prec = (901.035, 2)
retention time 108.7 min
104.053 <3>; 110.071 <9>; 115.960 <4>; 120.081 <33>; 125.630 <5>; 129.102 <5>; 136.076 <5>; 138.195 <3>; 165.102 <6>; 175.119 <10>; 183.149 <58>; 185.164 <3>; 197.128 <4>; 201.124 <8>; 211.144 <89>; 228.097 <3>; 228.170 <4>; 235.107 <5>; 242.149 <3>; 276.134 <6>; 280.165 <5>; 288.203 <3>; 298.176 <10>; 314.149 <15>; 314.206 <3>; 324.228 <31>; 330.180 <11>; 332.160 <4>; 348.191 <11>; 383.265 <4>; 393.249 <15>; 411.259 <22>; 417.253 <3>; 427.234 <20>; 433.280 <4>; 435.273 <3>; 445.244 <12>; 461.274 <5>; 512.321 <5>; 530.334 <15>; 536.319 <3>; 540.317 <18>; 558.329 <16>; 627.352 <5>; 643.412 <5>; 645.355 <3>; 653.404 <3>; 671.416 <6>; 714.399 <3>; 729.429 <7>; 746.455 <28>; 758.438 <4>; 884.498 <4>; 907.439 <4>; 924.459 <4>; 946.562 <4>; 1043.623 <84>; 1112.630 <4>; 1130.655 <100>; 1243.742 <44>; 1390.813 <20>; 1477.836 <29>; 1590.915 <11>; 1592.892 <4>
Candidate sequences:
1) PLLSFISPSIPITFLR (99%)
PTMs: none
Elemental formula: C88H141N19O21
Monoisotopic mass: 1800.0549 Da
Intensity explained: 83%
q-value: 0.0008
Neutral mass: 1800.055 Da
Order taken from the database: P1-L2, S9-I10, P11-I12
Peaks accounted for: 120.081 -> imm. F; 175.119 -> y1; 183.149 -> a2; 201.124 -> internal LS; 211.144 -> b2; 235.107 -> internal SF; 280.165 -> internal ISP-H2O; 288.203 -> y2; 298.176 -> internal ISP; 314.206 -> internal LLS; 324.228 -> b3; 330.180 -> internal LSF-H2O; 348.191 -> internal LSF; 383.265 -> a4; 393.249 -> b4-H2O; 411.259 -> b4; 435.273 -> y3; 445.244 -> internal FISP; 461.274 -> internal LLSF; 530.334 -> a5; 536.319 -> y4; 540.317 -> b5-H2O; 558.329 -> b5; 653.404 -> b6-H2O; 671.416 -> b6; 729.429 -> y6-NH3; 746.455 -> y6; 758.438 -> b7; 946.562 -> y8; 1043.623 -> y9; 1130.655 -> y10; 1243.742 -> y11; 1390.813 -> y12; 1477.836 -> y13; 1590.915 -> y14

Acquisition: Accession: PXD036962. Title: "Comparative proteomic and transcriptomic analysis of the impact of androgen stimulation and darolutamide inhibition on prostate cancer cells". In terms of species, the sample is from Homo sapiens. Recorded for this sample: strain: VCaP; material: prostate cancer cell line. enzyme=trypsin. Acquired on Q Exactive Plus with HCD.